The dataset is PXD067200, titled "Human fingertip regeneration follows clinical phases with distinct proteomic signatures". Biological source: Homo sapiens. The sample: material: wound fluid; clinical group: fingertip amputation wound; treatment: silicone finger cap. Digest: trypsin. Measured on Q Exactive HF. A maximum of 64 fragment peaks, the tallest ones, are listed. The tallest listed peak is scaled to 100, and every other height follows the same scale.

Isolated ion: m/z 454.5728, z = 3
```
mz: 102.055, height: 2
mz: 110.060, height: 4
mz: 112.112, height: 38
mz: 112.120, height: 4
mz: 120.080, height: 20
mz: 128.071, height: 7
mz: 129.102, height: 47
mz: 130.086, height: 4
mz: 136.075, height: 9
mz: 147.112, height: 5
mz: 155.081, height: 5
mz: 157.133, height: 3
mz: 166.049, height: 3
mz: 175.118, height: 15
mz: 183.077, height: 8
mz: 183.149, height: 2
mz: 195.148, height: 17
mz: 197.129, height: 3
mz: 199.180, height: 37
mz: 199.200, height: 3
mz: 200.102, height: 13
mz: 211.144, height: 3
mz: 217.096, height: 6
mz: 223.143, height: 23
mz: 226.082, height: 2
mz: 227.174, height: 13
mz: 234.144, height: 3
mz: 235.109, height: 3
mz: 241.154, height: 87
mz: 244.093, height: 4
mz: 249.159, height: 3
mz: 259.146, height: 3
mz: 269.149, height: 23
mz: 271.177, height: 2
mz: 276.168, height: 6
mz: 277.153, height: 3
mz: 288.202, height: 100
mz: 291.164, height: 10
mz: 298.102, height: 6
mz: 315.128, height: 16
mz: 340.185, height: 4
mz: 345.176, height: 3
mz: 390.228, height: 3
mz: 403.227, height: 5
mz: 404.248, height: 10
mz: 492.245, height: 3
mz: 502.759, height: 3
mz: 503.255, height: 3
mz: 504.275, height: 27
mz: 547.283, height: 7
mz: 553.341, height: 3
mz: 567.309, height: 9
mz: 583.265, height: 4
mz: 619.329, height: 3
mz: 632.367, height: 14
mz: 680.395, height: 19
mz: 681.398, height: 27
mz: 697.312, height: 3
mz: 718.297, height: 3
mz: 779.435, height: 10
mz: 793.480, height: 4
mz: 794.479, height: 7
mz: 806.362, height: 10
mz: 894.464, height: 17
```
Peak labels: imm(E) at 102.055, imm(F) at 120.080, a1 at 128.071, y1 at 175.118, AQ internal at 200.102, a2 at 241.154, QD internal at 244.093, b2 at 269.149, y2-17 at 271.177, FK internal at 276.168, y2 at 288.202, AQD internal at 315.128, b3 at 340.185, KTD internal at 345.176, y3 at 403.227, DFKT internal at 492.245, y8-18^2 at 502.759, y8-17^2 at 503.255, y4 at 504.275, y9^2 at 547.283, b5 at 583.265, y5 at 632.367, y6 at 779.435, y7 at 894.464
Best hit: [+26.0157]-EIAQDFKTDLR - 0.85
Precursor mass error: -1.5 ppm
Share of listed intensity explained: 52%
Backbone bonds with an ion: 9 of 10
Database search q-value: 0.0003
Observed mass: 1360.697 Da
Order taken from the database: E1-I2